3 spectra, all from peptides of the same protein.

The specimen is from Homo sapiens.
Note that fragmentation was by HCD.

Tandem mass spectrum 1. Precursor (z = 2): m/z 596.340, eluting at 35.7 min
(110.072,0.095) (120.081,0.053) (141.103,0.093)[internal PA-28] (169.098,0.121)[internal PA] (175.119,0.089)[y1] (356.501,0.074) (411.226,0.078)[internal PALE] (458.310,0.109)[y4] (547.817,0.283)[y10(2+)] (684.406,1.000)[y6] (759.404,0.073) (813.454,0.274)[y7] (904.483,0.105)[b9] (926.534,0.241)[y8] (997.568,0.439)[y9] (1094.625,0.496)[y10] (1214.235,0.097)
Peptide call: PPALEPEAVIR (99%)

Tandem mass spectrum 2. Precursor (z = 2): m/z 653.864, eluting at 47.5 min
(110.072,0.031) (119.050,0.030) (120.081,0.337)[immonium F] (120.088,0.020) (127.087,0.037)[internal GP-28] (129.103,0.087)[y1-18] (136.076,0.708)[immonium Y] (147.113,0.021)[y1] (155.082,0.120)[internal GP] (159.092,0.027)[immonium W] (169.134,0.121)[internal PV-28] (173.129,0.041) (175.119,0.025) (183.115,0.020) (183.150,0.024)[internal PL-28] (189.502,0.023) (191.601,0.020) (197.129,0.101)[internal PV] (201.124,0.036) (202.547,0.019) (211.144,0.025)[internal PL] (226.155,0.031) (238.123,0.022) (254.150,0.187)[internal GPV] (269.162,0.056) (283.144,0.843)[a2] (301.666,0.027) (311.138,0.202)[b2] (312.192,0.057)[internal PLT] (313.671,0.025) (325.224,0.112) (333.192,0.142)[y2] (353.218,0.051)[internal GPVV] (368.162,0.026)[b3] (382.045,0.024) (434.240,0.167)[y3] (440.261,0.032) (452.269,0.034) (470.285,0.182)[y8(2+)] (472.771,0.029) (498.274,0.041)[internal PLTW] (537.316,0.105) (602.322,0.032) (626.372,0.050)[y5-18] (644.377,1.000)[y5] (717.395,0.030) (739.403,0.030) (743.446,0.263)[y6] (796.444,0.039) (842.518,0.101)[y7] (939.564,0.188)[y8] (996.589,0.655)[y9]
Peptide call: YFGPVVPLTWK (99%)

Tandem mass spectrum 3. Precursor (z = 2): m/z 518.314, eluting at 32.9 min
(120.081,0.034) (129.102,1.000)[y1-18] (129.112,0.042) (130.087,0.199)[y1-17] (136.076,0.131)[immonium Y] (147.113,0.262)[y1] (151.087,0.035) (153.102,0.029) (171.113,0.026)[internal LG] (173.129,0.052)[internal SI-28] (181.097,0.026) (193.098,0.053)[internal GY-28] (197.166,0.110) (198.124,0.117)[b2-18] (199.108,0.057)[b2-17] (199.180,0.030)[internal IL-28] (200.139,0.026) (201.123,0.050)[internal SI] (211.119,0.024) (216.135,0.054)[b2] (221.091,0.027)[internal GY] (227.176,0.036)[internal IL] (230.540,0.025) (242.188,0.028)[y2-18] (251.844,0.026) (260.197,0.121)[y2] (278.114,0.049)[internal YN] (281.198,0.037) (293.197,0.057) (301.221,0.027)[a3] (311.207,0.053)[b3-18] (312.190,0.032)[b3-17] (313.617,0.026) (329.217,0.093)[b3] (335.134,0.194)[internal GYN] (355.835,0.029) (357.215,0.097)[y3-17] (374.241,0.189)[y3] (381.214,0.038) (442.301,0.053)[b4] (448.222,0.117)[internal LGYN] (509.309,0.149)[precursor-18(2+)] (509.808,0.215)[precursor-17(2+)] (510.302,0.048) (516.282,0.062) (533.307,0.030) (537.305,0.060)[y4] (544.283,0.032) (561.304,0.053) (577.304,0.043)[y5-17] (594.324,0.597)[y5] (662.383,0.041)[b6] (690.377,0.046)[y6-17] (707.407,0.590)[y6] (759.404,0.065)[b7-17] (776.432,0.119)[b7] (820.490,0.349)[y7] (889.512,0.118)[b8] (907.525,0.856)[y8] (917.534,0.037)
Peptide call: KSILGYNLK (99%)

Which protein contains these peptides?
Galactosylceramide sulfotransferase (GAL3ST1, Q99999).

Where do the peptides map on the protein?
PPALEPEAVIR (54-64), YFGPVVPLTWK (176-186), KSILGYNLK (371-379).

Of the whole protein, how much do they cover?
That is 31 of 423 residues, so 7%.